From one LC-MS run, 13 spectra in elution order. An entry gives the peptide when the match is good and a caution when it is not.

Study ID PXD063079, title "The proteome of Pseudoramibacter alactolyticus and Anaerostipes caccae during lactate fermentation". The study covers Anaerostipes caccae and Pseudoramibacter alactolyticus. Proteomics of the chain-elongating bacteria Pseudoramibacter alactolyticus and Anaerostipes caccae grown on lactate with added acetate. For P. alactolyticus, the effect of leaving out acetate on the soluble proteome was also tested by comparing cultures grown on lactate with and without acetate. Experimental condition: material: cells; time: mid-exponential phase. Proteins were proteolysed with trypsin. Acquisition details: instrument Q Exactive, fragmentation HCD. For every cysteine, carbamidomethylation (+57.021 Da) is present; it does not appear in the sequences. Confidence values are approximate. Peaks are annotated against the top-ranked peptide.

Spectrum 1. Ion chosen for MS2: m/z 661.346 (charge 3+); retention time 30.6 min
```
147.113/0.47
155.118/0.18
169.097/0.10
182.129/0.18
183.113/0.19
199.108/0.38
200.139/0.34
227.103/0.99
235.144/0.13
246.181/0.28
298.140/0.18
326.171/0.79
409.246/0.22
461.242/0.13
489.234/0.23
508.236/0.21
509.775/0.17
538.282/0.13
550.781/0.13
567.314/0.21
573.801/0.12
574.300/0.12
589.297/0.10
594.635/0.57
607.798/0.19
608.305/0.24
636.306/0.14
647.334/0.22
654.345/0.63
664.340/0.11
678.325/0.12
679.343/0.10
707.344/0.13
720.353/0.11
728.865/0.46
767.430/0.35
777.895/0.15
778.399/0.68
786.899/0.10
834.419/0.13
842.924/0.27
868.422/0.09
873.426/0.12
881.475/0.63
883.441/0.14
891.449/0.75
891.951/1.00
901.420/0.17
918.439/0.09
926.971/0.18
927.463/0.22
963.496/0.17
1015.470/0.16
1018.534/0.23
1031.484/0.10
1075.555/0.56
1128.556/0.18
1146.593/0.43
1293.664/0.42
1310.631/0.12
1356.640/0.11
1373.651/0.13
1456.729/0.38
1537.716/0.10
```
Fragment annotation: [(147.113, "y1 +K"), (246.181, "y2 +V"), (409.246, "y3 +Y"), (567.314, "y5 +GT"), (654.345, "y6 +S"), (767.430, "y7 +I"), (881.475, "y8 +N"), (1018.534, "y9 +H"), (509.775, "y9 2+"), (1075.555, "y10 +G"), (538.282, "y10 2+"), (1146.593, "y11 +A"), (573.801, "y11 2+"), (1293.664, "y12 +F"), (647.334, "y12 2+"), (1456.729, "y13 +Y"), (728.865, "y13 2+"), (778.399, "y14 2+ +V"), (842.924, "y15 2+ +E"), (891.449, "y16 2+ +P"), (594.635, "y16 3+"), (926.971, "y17 2+ +A"), (200.139, "b2 +KA"), (963.496, "b9"), (550.781, "b10 2+ +H"), (607.798, "b11 2+ +N"), (664.340, "b12 2+ +I"), (786.899, "b15 2+ +SGT"), (868.422, "b16 2+ +Y"), (720.353, "y13-NH3 2+"), (834.419, "y15-NH3 2+"), (182.129, "b2-H2O"), (183.113, "b2-NH3"), (777.895, "b15-H2O 2+"), (169.097, "int AP"), (199.108, "int PE-CO"), (227.103, "int PE"), (298.140, "int APE"), (326.171, "int PEV"), (489.234, "int PEVY"), (636.306, "int PEVYF"), (707.344, "int PEVYFA"), (574.300, "y11 2+ M+1"), (608.305, "b11 2+ M+1"), (891.951, "y16 2+ M+1")]
Match: KAPEVYFAGHNISGTYVK with an M+1 precursor
Match probability: 0.99
Modified residues: none | Monoisotopic mass: 1980.0105 Da | Bond coverage: 16 of 17 | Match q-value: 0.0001 | Precursor neutral mass: 1981.016 Da (M+1 peak)

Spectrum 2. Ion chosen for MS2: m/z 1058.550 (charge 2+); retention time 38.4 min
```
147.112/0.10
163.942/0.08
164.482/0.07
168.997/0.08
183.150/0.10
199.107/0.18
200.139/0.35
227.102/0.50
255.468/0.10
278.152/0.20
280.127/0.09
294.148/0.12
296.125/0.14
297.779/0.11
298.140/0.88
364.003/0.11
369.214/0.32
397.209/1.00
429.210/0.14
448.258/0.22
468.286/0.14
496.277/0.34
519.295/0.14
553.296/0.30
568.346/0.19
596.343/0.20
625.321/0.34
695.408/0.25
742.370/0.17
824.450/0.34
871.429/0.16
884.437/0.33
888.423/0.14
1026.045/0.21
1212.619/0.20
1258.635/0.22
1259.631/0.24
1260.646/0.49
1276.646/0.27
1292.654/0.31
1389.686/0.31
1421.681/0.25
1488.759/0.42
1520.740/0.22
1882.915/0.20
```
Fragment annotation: [(147.112, "y1 +K"), (294.148, "y2 +M[Oxidation]"), (1421.681, "y13"), (1520.740, "y14 +V"), (200.139, "b2 +AK"), (596.343, "b6"), (695.408, "b7 +V"), (824.450, "b8 +E"), (568.346, "a6")]
Match: AKPEAVVEP[Oxidation]LTTEEAAAVM[Oxidation]K
Match probability: 0.35
Precursor neutral mass: 2115.085 Da

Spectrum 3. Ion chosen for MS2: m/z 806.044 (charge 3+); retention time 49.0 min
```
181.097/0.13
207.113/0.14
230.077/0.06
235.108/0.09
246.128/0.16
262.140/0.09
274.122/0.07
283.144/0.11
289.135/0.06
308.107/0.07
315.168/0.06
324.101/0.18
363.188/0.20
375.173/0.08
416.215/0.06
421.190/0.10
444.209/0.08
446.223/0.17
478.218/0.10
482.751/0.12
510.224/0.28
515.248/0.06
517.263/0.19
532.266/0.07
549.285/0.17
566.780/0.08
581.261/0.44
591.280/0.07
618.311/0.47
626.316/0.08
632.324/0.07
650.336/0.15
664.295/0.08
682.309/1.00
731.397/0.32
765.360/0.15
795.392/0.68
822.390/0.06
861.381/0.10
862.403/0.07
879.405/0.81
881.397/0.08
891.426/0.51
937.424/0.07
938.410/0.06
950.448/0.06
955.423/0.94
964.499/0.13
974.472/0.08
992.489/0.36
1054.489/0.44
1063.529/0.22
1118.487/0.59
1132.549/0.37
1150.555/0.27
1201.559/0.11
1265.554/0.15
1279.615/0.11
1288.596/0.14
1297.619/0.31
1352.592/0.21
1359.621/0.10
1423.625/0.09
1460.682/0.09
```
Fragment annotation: [(262.140, "y2 +DK"), (363.188, "y3 +T"), (510.224, "y4 +M[Oxidation]"), (581.261, "y5 +A"), (682.309, "y6 +T"), (795.392, "y7 +I"), (955.423, "y8 +C"), (478.218, "y8 2+"), (1118.487, "y9 +Y"), (1265.554, "y10 +F"), (1352.592, "y11 +S"), (1423.625, "y12 +A"), (289.135, "b2 +KC"), (549.285, "b4 +FI"), (650.336, "b5 +T"), (765.360, "b6 +N[Deamidated]"), (822.390, "b7 +G"), (879.405, "b8 +G"), (992.489, "b9 +I"), (1063.529, "b10 +A"), (532.266, "b10 2+"), (1150.555, "b11 +S"), (1297.619, "b12 +F"), (1460.682, "b13 +Y"), (446.223, "y4-CH4SO"), (517.263, "y5-CH4SO"), (618.311, "y6-CH4SO"), (664.295, "y6-H2O"), (731.397, "y7-CH4SO"), (891.426, "y8-CH4SO"), (1054.489, "y9-CH4SO"), (1201.559, "y10-CH4SO"), (1288.596, "y11-CH4SO"), (1359.621, "y12-CH4SO"), (632.324, "b5-H2O"), (974.472, "b9-H2O"), (1132.549, "b11-H2O"), (566.780, "b11-H2O 2+"), (1279.615, "b12-H2O"), (964.499, "a9"), (207.113, "int SF-CO"), (230.077, "int N[Deamidated]GG"), (235.108, "int SF"), (246.128, "int CI-CO"), (274.122, "int CI"), (308.107, "int CF"), (324.101, "int YC"), (375.173, "int CIT"), (421.190, "int CFI")]
Match: KCFITN[Deamidated]GGIASFYCITAM[Oxidation]TDK with an M+1 precursor
Match probability: 0.90
Modified residues: deamidation on N6 and oxidation on M18 | Monoisotopic mass: 2414.0956 Da | Bond coverage: 17 of 20 | Precursor neutral mass: 2415.110 Da (M+1 peak)

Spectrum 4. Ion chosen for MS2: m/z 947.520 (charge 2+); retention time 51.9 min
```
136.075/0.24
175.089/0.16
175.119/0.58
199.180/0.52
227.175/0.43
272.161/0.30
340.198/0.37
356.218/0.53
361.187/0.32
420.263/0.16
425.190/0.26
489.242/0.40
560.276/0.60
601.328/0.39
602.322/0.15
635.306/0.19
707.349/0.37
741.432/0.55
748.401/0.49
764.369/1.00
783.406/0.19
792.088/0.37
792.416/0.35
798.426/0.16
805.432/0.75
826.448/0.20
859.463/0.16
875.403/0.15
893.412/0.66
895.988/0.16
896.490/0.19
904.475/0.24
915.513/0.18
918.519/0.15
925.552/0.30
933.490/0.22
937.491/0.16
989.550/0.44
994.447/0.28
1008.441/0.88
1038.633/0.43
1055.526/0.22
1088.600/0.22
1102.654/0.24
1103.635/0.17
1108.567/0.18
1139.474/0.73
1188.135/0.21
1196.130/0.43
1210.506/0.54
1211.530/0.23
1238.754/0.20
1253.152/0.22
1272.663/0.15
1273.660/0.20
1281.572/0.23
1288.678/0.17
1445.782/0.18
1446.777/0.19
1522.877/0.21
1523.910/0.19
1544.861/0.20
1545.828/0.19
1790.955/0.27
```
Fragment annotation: [(425.190, "y3 +M[Oxidation]MK"), (748.401, "y6 +PLI"), (805.432, "y7 +G"), (918.519, "y8 +I"), (989.550, "y9 +A"), (1102.654, "y10 +I"), (1445.782, "y13 +DEV"), (904.475, "b8"), (1088.600, "b10 +AI"), (741.432, "y7-CH4SO"), (925.552, "y9-CH4SO"), (1038.633, "y10-CH4SO"), (136.075, "imm. Y"), (1446.777, "y13 M+1")]
Match: GVKYDEVIAIGPLIM[Oxidation]MK with an M+1 precursor
Match probability: 0.55
Could also be: GVKYDEVIAIGPLIMM[Oxidation]K with an M+1 precursor (confidence 0.30)
Localization is not certain.
Precursor neutral mass: 1893.025 Da (M+1 peak)

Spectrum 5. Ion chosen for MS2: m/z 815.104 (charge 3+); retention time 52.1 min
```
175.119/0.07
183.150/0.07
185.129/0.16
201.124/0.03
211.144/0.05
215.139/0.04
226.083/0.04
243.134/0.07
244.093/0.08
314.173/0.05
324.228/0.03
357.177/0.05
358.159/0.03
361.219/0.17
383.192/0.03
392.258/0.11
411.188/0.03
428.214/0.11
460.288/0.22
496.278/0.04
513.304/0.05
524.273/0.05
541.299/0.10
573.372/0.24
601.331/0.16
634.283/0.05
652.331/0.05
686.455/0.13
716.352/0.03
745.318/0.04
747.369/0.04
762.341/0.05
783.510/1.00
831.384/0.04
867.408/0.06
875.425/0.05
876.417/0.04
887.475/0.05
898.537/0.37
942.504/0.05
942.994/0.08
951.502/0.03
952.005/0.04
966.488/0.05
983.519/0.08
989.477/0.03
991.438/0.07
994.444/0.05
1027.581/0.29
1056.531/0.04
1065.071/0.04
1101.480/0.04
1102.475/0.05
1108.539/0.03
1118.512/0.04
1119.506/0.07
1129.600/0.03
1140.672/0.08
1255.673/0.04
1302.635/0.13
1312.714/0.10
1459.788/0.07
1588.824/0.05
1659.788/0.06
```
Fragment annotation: [(175.119, "y1 +R"), (361.219, "y3 +SV"), (460.288, "y4 +V"), (573.372, "y5 +L"), (686.455, "y6 +L"), (783.510, "y7 +P"), (392.258, "y7 2+"), (898.537, "y8 +D"), (1027.581, "y9 +E"), (1140.672, "y10 +L"), (1312.714, "y12 +GD"), (1459.788, "y13 +F"), (1588.824, "y14 +E"), (887.475, "y16 2+ +GK"), (951.502, "y17 2+ +Q"), (1065.071, "y19 2+ +NI"), (1129.600, "y20 2+ +E"), (185.129, "b2 +AL"), (314.173, "b3 +E"), (428.214, "b4 +N"), (541.299, "b5 +I"), (983.519, "b9"), (1302.635, "b12 +FGD"), (1659.788, "b15 +LED"), (942.504, "y17-H2O 2+"), (942.994, "y17-NH3 2+"), (411.188, "b4-NH3"), (524.273, "b5-NH3"), (652.331, "b6-NH3"), (966.488, "b9-NH3"), (513.304, "a5"), (183.150, "int PL-CO"), (211.144, "int PL"), (215.139, "int LE-CO"), (226.083, "int EN-H2O"), (243.134, "int LE"), (244.093, "int EN"), (324.228, "int PLL"), (357.177, "int LEN"), (358.159, "int DLE"), (952.005, "y17 2+ M+1")]
Match: ALENIQGKEFGDLEDPLLVSVR with an M+1 precursor
Match probability: 0.99
Modified residues: none | Monoisotopic mass: 2441.2802 Da | Bond coverage: 17 of 21 | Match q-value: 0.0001 | Precursor neutral mass: 2442.290 Da (M+1 peak)

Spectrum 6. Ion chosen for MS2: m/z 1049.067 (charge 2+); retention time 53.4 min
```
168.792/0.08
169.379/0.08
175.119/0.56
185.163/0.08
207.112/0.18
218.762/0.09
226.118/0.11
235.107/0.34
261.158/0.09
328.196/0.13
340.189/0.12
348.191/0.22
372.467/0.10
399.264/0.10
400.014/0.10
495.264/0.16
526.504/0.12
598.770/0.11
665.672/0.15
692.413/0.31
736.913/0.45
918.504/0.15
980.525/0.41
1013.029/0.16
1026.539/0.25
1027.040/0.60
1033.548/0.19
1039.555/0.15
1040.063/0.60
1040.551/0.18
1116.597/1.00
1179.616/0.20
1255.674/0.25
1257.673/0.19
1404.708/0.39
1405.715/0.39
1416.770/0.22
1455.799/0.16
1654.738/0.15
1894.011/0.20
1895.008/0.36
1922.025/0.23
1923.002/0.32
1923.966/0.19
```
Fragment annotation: [(175.119, "y1 +R"), (692.413, "y6"), (918.504, "y8 +PE"), (1116.597, "y10 +PT"), (736.913, "y13 2+ +SLR"), (1013.029, "y17 2+"), (235.107, "b2 +AY"), (348.191, "b3 +I"), (495.264, "b4 +F"), (980.525, "b8"), (1404.708, "b12"), (1922.025, "b17"), (328.196, "y3-NH3"), (1255.674, "y11-NH3"), (1455.799, "y13-NH3"), (1257.673, "b11-H2O"), (207.112, "a2"), (1894.011, "a17"), (1039.555, "parent-H2O 2+"), (1040.063, "parent-NH3 2+"), (261.158, "int IF"), (340.189, "int PEL"), (1405.715, "b12 M+1"), (1895.008, "a17 M+1")]
Match: AYIFESLRPTPELSFAVR with an M+1 precursor
Match probability: 0.99
Modified residues: none | Monoisotopic mass: 2095.1102 Da | Bond coverage: 9 of 17 | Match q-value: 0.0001 | Precursor neutral mass: 2096.119 Da (M+1 peak)

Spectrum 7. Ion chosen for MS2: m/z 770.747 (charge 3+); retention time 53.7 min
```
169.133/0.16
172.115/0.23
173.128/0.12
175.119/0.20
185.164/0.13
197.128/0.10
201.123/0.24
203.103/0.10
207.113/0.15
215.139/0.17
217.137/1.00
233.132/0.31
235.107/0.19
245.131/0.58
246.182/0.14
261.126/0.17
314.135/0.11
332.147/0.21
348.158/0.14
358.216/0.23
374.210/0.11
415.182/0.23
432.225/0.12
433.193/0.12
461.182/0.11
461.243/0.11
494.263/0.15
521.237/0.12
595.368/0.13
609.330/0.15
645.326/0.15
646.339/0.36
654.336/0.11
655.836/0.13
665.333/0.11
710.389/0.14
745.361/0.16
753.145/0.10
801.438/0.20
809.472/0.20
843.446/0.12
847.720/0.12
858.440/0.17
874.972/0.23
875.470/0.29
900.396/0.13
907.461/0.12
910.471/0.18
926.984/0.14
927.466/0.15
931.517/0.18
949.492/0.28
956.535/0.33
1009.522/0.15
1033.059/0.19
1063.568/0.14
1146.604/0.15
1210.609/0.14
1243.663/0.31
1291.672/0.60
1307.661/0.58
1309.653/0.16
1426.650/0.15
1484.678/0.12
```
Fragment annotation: [(246.182, "y2 +VK"), (910.471, "y8"), (1210.609, "y11 +GKD"), (1307.661, "y12 +P"), (654.336, "y12 2+"), (926.984, "y17 2+"), (1033.059, "y19 2+ +LV"), (245.131, "b2 +MI"), (358.216, "b3 +L"), (432.225, "y4-H2O"), (1243.663, "y12-CH4SO"), (645.326, "y12-H2O 2+"), (217.137, "a2"), (314.135, "int TTE-H2O"), (332.147, "int TTE"), (348.158, "int FEA"), (433.193, "int TTET"), (461.243, "int FEAL")]
Match: MILVTTETIPGKDFEALGM[Oxidation]VK with an M+1 precursor
Match probability: 0.85
Modified residues: oxidation on M19 | Monoisotopic mass: 2308.2058 Da | Bond coverage: 7 of 20 | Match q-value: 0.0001 | Precursor neutral mass: 2309.219 Da (M+1 peak)

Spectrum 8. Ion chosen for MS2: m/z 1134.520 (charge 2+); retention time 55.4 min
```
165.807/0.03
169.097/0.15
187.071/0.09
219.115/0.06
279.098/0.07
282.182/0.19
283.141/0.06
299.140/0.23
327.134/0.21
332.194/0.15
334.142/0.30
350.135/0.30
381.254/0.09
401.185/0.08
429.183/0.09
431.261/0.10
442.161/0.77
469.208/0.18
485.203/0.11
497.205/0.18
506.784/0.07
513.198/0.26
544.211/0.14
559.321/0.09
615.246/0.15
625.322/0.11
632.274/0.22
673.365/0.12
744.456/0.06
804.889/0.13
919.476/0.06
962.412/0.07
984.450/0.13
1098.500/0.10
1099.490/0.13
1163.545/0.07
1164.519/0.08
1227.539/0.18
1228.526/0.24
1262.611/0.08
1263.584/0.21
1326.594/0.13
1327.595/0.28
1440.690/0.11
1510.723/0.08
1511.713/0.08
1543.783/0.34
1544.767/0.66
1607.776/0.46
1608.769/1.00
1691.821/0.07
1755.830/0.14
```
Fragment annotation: [(332.194, "y3 +NAK"), (431.261, "y4 +V"), (559.321, "y5 +Q"), (984.450, "y8 +YM[Oxidation]N[Deamidated]"), (1099.490, "y9 +D"), (1228.526, "y10 +E"), (1327.595, "y11 +V"), (1440.690, "y12 +I"), (1511.713, "y13 +A"), (1608.769, "y14 +P"), (804.889, "y14 2+"), (1755.830, "y15 +F"), (327.134, "b2 +YY"), (442.161, "b3 +D"), (513.198, "b4 +A"), (1164.519, "y10-CH4SO"), (1263.584, "y11-CH4SO"), (1544.767, "y14-CH4SO"), (299.140, "a2"), (485.203, "a4"), (169.097, "int PA"), (187.071, "int DA"), (219.115, "int AF"), (279.098, "int YD"), (282.182, "int PAI"), (334.142, "int DAF"), (350.135, "int YDA"), (381.254, "int PAIV"), (497.205, "int YDAF"), (625.322, "int PAIVED")]
Match: YYDAFPAIVEDYM[Oxidation]N[Deamidated]QVNAK
Match probability: 0.70
Precursor neutral mass: 2267.025 Da

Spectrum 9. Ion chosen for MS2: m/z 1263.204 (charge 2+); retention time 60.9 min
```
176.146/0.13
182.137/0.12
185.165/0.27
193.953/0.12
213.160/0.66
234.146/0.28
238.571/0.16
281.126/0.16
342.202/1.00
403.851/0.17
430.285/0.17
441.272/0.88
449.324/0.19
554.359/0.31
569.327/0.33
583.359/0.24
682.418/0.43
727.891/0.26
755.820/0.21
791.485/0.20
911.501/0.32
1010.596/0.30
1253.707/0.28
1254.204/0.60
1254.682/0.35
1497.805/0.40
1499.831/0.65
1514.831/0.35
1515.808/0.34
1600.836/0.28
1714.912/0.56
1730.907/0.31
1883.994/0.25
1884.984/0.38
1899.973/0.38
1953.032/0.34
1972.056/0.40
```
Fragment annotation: [(234.146, "y2 +SK"), (1515.808, "y13"), (1730.907, "y15 +NT"), (1972.056, "y18 +AGI"), (213.160, "b2 +LV"), (342.202, "b3 +E"), (441.272, "b4 +V"), (554.359, "b5 +I"), (682.418, "b7 +AG"), (1010.596, "b10 +INT"), (1497.805, "y13-H2O"), (1883.994, "y17-NH3"), (185.165, "a2"), (1254.204, "parent-H2O 2+"), (1254.682, "parent-NH3 2+"), (1884.984, "y17-NH3 M+1")]
Match: LVEVIAGINTP[Oxidation]QETVDKIIEISK
Match probability: 0.30
Precursor neutral mass: 2524.393 Da

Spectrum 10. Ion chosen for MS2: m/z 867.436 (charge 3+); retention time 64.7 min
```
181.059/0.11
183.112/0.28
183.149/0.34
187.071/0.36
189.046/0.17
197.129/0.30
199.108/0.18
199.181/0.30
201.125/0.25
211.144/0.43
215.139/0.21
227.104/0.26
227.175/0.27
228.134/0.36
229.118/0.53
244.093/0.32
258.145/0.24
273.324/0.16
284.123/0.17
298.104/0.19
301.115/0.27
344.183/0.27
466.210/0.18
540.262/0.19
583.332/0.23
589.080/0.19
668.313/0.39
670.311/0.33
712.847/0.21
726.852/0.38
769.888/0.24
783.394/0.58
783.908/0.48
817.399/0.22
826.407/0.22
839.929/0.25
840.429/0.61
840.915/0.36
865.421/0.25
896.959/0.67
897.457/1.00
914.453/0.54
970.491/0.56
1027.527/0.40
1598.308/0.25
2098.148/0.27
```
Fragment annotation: [(211.144, "b2 +LP"), (726.852, "b13 2+"), (783.394, "b14 2+ +L"), (839.929, "b15 2+ +I"), (896.959, "b16 2+ +N"), (970.491, "b17 2+ +F"), (229.118, "y2-H2O"), (183.149, "a2"), (228.134, "int GGL"), (301.115, "int NEG"), (840.429, "b15 2+ M+1"), (897.457, "b16 2+ M+1")]
Match: LPPYM[Oxidation]QNILDHGGLINFLNEGEV with an M+1 precursor
Match probability: 0.65
Could also be: LPPYMQNILDH[Oxidation]GGLINFLNEGEV with an M+1 precursor (confidence 0.10); LPP[Oxidation]YMQNILDHGGLINFLNEGEV with an M+1 precursor (confidence 0.05)
Localization is not certain.
Precursor neutral mass: 2599.286 Da (M+1 peak)

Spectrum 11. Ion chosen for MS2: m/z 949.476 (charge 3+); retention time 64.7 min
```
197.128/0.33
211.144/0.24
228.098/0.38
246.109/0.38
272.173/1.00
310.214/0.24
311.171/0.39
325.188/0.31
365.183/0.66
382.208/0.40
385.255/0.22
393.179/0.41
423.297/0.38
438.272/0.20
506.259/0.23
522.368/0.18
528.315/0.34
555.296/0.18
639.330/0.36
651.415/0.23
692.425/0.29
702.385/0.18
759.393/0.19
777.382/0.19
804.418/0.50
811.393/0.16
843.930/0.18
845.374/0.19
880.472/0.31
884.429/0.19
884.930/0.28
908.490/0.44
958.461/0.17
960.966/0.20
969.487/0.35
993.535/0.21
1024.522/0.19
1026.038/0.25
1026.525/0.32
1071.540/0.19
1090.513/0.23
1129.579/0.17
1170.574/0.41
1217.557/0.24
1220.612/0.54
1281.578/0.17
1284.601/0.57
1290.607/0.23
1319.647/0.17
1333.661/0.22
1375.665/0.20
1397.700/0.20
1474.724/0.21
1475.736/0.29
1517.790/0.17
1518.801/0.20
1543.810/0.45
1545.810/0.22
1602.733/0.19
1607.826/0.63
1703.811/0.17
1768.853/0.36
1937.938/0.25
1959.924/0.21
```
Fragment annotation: [(272.173, "y2 +PR"), (385.255, "y3 +I"), (692.425, "y6 +GHL"), (908.490, "y8 +SE"), (1170.574, "y10 +M[Oxidation]D"), (1284.601, "y11 +N"), (1397.700, "y12 +L"), (1607.826, "y14 +PL"), (804.418, "y14 2+"), (884.429, "y15 2+ +C"), (969.487, "y17 2+ +GI"), (1026.038, "y18 2+ +L"), (246.109, "b3 +TSG"), (393.179, "b4 +F"), (506.259, "b5 +I"), (1937.938, "b18"), (1220.612, "y11-CH4SO"), (960.966, "y17-NH3 2+"), (228.098, "b3-H2O"), (1543.810, "b15-H2O"), (365.183, "a4"), (438.272, "int PLLN"), (884.930, "y15 2+ M+1")]
Match: TSGFIGTMLGICPLLNM[Oxidation]DSEGHLIPR with an M+1 precursor
Match probability: 0.99
Modified residues: oxidation on M17 | Monoisotopic mass: 2844.3972 Da | Bond coverage: 14 of 25 | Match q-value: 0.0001 | Precursor neutral mass: 2845.406 Da (M+1 peak)

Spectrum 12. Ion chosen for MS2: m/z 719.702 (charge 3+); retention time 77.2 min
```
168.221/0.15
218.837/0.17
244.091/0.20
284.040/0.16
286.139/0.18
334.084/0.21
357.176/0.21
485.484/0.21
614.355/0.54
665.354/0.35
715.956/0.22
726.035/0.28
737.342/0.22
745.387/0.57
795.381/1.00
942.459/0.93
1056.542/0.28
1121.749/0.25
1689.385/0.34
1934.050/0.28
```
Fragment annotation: [(795.381, "y6"), (942.459, "y7 +F"), (614.355, "b6"), (745.387, "b7 +M"), (244.091, "int QD"), (357.176, "int LQD")]
Match: KESVAVMLQDLFMNEVFR with an M+1 precursor
Match probability: 0.60
Precursor neutral mass: 2156.084 Da (M+1 peak)

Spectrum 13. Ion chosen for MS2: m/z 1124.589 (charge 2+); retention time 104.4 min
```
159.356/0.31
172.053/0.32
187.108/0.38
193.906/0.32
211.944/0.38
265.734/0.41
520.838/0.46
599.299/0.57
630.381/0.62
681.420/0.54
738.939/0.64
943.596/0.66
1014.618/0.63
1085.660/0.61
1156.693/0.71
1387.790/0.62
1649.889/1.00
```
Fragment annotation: [(630.381, "y6"), (943.596, "y9 +SLI"), (1014.618, "y10 +A"), (1085.660, "y11 +A"), (1156.693, "y12 +A"), (599.299, "b6"), (187.108, "a2")]
Match: DVEVGVMMETAAASLIADILAK with an M+1 precursor
Match probability: 0.90
Modified residues: none | Monoisotopic mass: 2246.1538 Da | Bond coverage: 6 of 21 | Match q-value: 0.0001 | Precursor neutral mass: 2247.163 Da (M+1 peak)